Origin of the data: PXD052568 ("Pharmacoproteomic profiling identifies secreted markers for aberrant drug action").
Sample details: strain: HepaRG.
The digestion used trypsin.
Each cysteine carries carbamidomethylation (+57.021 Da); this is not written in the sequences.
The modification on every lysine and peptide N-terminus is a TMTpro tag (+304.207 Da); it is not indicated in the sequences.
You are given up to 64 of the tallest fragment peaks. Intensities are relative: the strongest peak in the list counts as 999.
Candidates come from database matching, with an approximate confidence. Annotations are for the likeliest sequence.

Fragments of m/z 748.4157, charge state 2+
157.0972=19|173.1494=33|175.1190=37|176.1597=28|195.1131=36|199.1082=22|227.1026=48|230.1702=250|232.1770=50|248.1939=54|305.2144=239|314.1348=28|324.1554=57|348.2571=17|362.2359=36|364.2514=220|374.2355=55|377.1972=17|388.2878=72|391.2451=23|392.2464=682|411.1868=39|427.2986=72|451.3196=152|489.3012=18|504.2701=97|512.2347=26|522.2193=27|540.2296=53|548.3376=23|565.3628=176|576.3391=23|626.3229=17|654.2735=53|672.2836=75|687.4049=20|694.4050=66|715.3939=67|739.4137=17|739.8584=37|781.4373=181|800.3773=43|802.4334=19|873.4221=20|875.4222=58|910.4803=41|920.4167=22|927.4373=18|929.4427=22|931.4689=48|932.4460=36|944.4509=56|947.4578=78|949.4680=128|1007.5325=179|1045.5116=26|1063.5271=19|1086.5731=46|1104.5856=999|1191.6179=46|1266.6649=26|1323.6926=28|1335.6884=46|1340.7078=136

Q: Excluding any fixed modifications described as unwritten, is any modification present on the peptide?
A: No reportable modification.

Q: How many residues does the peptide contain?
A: The peptide has 8 residues.

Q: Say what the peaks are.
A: 1104.5856 -> y7+, 392.2464 -> b1+, 305.2144 -> whole tag, 364.2514 -> a1+, 781.4373 -> y4+, 1007.5325 -> y6+, 565.3628 -> y2+, 451.3196 -> y1+, 504.2701 -> y6++, 715.3939 -> b4+, 694.4050 -> y3+, 324.1554 -> internal PPE, 540.2296 -> internal PPESE, 654.2735 -> internal PPESEN, 227.1026 -> internal PE, 931.4689 -> b6+, 1086.5731 -> y7-H2O+, 910.4803 -> y5+, 411.1868 -> internal PPES, 195.1131 -> internal PP, 314.1348 -> internal PES, 1045.5116 -> b7+, 548.3376 -> y2-NH3+, 199.1082 -> internal PE-CO, 802.4334 -> b5+, 489.3012 -> b2+, 739.4137 -> prec-H2O++

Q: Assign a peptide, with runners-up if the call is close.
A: SPPESENK
Posterior probability: 99%

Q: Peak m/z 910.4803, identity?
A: At m/z 910.4803: y5+, corresponding to the last 5 residues (ESENK), charge 1+.

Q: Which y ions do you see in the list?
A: y1, y2, y3, y4, y5, y6 and y7.

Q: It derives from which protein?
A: Squalene monooxygenase (SQLE, Q14534), residues 83 to 90.